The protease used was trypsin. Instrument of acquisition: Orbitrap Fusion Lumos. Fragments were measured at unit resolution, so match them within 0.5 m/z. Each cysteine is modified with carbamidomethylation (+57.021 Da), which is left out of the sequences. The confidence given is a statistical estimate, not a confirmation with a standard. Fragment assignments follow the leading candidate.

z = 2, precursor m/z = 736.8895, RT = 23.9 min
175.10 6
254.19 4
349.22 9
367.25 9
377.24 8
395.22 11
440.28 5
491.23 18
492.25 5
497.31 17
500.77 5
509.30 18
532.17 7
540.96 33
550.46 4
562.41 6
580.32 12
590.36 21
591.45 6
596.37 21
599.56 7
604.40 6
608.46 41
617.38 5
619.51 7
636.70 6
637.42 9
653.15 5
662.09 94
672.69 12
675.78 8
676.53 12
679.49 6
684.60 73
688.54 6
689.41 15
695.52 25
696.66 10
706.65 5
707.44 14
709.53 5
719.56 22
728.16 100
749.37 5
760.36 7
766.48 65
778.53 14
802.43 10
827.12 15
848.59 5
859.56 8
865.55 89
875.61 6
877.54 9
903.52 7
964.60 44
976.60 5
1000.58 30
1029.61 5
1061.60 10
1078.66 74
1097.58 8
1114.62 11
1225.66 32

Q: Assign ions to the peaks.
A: 175.10 y1 +R, 440.28 y4 +AGH, 497.31 y5 +G, 596.37 y6 +V, 695.52 y7 +V, 766.48 y8 +A, 865.55 y9 +V, 964.60 y10 +V, 1078.66 y11 +N, 672.69 y14²⁺ +AGH, 395.22 b4, 509.30 b5 +N, 707.44 b7 +VV, 778.53 b8 +A, 877.54 b9 +V, 976.60 b10 +V, 749.37 y8-NH3, 848.59 y9-NH3, 1061.60 y11-NH3, 377.24 b4-H2O, 491.23 b5-H2O, 590.36 b6-H2O, 689.41 b7-H2O, 760.36 b8-H2O, 859.56 b9-H2O, 367.25 a4, 580.32 a6, 679.49 a7, 608.46 y12²⁺ or b6, 728.16 p-H2O²⁺, 696.66 y7 13C

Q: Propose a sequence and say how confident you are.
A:
#1 EAGHNVVAVVGAGHR (confidence 0.99)

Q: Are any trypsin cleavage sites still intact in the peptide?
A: Zero.

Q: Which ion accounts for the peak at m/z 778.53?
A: The annotation at m/z 778.53 is b8, which stands for the first 8 residues (EAGHNVVA), charge 1+.

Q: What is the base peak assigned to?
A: It is p-H2O²⁺ at m/z 728.16: the whole peptide after loss of water.